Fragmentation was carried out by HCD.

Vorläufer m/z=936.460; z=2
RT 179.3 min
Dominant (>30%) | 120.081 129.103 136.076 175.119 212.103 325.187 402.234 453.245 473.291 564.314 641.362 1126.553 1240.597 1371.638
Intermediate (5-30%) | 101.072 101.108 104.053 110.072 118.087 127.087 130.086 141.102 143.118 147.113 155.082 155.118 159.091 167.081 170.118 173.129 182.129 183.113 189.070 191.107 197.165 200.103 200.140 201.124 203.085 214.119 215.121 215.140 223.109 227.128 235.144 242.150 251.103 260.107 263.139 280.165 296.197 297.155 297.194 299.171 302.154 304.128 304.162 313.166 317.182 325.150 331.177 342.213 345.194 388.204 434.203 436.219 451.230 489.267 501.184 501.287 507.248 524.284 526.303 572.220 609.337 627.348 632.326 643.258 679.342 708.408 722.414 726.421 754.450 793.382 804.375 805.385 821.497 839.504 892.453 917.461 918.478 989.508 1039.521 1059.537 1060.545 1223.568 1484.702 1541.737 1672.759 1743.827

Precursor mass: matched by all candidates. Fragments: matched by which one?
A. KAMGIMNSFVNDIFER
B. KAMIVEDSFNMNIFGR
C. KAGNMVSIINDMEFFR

Choice A (KAMGIMNSFVNDIFER). Looking at matched b and y ions, we get 18 for A, 6 for B and 4 for C.

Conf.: confident
Explained peaks: 101.108 a1, 104.053 imm M, 120.081 imm F, 175.119 y1, 182.129 b2-H2O, 183.113 b2-NH3, 200.140 b2, 260.107 AMG internal, 302.154 MGI internal, 304.162 y2, 313.166 b3-H2O, 331.177 b3, 388.204 b4, 434.203 y3-NH3, 451.230 y3, 473.291 a5, 501.287 b5, 564.314 y4, 632.326 b6, 679.342 y5, 793.382 y6, 892.453 y7, 1039.521 y8, 1126.553 y9, 1223.568 y10-NH3, 1240.597 y10, 1371.638 y11, 1541.737 y13, 1743.827 y15